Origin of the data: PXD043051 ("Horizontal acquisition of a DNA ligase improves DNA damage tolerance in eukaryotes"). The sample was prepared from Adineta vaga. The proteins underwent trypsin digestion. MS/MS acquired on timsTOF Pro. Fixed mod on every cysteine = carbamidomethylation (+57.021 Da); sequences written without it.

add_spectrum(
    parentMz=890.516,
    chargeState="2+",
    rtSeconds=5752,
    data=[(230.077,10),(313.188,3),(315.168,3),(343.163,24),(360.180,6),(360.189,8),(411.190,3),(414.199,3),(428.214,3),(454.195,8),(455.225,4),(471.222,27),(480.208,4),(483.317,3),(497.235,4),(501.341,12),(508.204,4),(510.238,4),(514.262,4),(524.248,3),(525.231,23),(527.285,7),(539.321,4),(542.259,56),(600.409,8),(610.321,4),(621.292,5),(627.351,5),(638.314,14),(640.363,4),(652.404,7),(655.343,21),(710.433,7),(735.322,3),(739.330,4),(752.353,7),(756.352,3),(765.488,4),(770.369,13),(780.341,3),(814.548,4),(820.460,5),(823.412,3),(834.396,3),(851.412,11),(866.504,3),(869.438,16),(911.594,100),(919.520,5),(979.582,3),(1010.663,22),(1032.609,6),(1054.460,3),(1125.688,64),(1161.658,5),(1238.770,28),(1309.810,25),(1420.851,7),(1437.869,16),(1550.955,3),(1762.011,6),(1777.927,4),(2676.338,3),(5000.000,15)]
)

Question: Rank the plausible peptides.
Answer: DNLQAIDVPTLVQLLK
Match probability: 99%
Runners-up: n/a

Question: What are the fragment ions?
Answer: y8 at 911.59; y10 at 1125.69; b5 at 542.26; y11 at 1238.77; b4 at 471.22; y12 at 1309.81; b3 at 343.16; b5-NH3 at 525.23; y9 at 1010.66; b6 at 655.34; b8 at 869.44; y13 at 1437.87; b6-NH3 at 638.31; b7 at 770.37; y4 at 501.34; b2 at 230.08; b4-NH3 at 454.20; y5 at 600.41; int(PTLVQL) at 652.40; b7-H2O at 752.35; y13-NH3 at 1420.85; y13-H2O^2 at 710.43; a6 at 627.35; a5 at 514.26; int(PTLVQ) at 539.32; y7 at 814.55; int(LQA) at 313.19; y14 at 1550.96; b5-H2O at 524.25; a3 at 315.17; int(QAID) at 428.21

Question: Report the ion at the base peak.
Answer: Ion: y8. m/z: 911.594. Corresponds to the last 8 residues (PTLVQLLK), charge 1+.